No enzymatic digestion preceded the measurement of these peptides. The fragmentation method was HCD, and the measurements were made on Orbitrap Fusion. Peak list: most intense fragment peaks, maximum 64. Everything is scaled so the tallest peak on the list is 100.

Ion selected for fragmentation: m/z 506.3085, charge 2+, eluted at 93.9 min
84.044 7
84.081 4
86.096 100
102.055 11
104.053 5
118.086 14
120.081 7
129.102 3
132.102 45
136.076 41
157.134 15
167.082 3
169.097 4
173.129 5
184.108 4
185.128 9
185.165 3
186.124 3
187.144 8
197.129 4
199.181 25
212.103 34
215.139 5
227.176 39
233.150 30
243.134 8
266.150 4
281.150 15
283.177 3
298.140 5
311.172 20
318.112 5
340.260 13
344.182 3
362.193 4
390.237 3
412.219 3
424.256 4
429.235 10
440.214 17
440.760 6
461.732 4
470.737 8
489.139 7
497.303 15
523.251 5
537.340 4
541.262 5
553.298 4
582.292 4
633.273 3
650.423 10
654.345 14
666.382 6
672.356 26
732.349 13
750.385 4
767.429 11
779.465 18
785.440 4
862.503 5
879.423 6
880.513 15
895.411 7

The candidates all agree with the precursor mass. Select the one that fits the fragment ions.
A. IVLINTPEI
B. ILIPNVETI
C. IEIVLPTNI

Final answer: B, ILIPNVETI.

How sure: 99%
Peak assignments: 84.044 -> imm(E-H2O); 86.096 -> imm(L/I); 102.055 -> imm(E); 132.102 -> y1; 184.108 -> internal PN-CO; 199.181 -> a2; 212.103 -> internal PN; 215.139 -> y2-H2O; 227.176 -> b2; 233.150 -> y2; 311.172 -> internal PNV; 340.260 -> b3; 344.182 -> y3-H2O; 362.193 -> y3; 424.256 -> internal IPNV; 440.214 -> internal PNVE; 497.303 -> prec-H2O++; 541.262 -> internal PNVET; 650.423 -> b6; 654.345 -> y6-H2O; 672.356 -> y6; 767.429 -> y7-H2O; 779.465 -> b7; 785.440 -> y7; 862.503 -> b8-H2O; 880.513 -> b8